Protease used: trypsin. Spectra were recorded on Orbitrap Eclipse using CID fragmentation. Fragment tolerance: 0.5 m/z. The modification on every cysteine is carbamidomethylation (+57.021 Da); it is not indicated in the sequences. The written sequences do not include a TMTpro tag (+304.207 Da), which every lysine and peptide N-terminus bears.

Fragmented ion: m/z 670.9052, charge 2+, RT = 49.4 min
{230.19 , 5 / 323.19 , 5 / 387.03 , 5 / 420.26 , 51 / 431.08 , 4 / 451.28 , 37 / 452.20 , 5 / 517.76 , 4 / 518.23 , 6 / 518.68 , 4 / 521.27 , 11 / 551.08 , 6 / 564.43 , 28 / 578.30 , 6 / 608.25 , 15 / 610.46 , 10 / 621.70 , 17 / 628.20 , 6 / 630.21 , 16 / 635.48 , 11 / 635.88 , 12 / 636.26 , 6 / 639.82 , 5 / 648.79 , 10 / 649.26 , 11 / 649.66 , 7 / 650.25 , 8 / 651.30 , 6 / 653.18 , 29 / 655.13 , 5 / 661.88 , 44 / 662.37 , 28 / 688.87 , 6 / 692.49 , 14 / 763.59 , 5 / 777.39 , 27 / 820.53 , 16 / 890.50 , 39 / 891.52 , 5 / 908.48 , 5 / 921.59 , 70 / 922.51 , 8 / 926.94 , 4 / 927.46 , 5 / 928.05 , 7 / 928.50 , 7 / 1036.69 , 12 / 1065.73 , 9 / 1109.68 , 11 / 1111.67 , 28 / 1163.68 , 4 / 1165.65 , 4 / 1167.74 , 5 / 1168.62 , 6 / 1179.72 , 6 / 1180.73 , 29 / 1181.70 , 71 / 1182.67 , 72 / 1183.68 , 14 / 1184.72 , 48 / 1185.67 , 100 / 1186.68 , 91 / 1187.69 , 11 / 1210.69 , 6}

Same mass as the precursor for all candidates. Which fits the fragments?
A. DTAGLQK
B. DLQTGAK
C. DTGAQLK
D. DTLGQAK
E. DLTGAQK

Answer: C

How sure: high, 99%
Identified fragments: 451.28 (y1), 564.43 (y2), 692.49 (y3), 763.59 (y4), 820.53 (y5), 921.59 (y6), 420.26 (b1), 521.27 (b2), 578.30 (b3), 649.26 (b4), 777.39 (b5), 890.50 (b6), 661.88 (precursor-H2O 2+), 452.20 (y1 isotope), 891.52 (b6 isotope), 922.51 (y6 isotope)